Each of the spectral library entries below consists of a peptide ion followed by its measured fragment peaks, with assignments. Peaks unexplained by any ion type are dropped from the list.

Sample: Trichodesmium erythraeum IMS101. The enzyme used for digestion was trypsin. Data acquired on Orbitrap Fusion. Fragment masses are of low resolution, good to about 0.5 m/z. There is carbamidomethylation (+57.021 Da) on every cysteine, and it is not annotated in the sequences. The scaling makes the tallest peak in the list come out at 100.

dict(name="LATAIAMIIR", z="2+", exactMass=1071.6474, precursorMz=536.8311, masses=np.array([603.32,716.39,888.51,787.44,889.46,604.33,532.29,157.04,185.14,788.44,339.18,175.11,268.21,959.48,286.16,960.53,401.27,271.13,533.28,288.16,898.42,384.17,941.51]), heights=np.array([100,76,63,42,37,36,33,25,24,22,22,21,20,20,19,14,14,9,8,8,6,6,5]), assignment=["y5","y6","y8","y7","y8 13C","y5 13C","y4","y1-H2O or a2","b2","y7 13C","b4-H2O","y1","b3-H2O","y9","b3","y9 13C","y3","y2-NH3","y4 13C","y2","b9","y3-NH3","y9-H2O"])
ID confidence: almost certain, 99%

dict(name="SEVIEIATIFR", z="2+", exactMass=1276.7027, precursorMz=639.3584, masses=np.array([849.45,217.08,962.51,720.39,850.47,607.34,316.15,963.49,536.29,721.45,189.14,1061.59,1062.61,608.30,831.41,175.11,322.15,435.26,305.14,558.30,298.15,540.24]), heights=np.array([100,64,59,56,42,40,33,27,21,20,20,16,12,12,11,11,7,6,5,5,5,4]), assignment=["y7","b2","y8","y6","y7 13C","y5","b3","y8 13C","y4","y6 13C","a2","y9","y9 13C","y5 13C","y7-H2O","y1","y2","y3","y2-NH3","b5","b3-H2O","b5-H2O"])
ID confidence: almost certain, 99%

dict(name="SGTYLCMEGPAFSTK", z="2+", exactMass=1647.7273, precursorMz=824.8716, masses=np.array([707.32,136.08,1127.42,708.34,650.32,836.33,335.20,482.25,967.38,246.09,1240.48,228.15,391.13,651.33,504.21,818.33,381.15,1110.39,522.21,633.22]), heights=np.array([100,81,70,60,50,45,44,41,38,35,32,30,28,24,24,22,19,18,15,14]), assignment=["y7","immonium Y","y10","y7 13C","y6","y8","y3","y4","y9","b3","y11","b3-H2O","b4-H2O","y6 13C","b5-H2O","y8-H2O","a4","y10-NH3","b5","y6-NH3"])
ID confidence: almost certain, 99%

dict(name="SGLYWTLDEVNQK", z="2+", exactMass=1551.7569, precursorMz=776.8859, masses=np.array([946.45,258.08,389.18,136.10,1132.49,732.32,845.40,617.30,488.23,733.29,1133.52,947.41,159.11,372.19,129.12,600.25,1295.58,423.14,390.20,393.17,618.23,846.48]), heights=np.array([100,97,78,65,58,55,48,46,41,30,28,28,27,22,19,18,17,16,16,15,15,15]), assignment=["y8","b3","y3","immonium Y","y9","y6","y7","y5","y4","y6 13C","y9 13C","y8 13C","immonium W","y3-NH3","y1-H2O","y5-NH3","y10","y7 2+","y3 13C","a4","y5 13C","y7 13C"])
ID confidence: almost certain, 99%

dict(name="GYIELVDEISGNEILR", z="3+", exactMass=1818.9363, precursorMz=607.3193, masses=np.array([788.41,701.35,789.41,193.14,702.36,901.46,1145.49,401.31,644.34,136.07,530.33,771.36,175.17,221.08,463.16,1146.50,288.20,334.12,576.27,902.47,1030.46,531.26,548.28,684.32,1244.59]), heights=np.array([100,40,40,18,15,14,13,12,12,11,11,10,10,10,9,9,8,7,7,6,6,5,5,4,4]), assignment=["y7","y6","y7 13C","a2","y6 13C","y8","y10","y3","y5","immonium Y","y4","y7-NH3","y1","b2","b4","y10 13C","y2","b3","b5","y8 13C","y9","y4 13C","a5","y6-NH3","y11"])
ID confidence: almost certain, 99%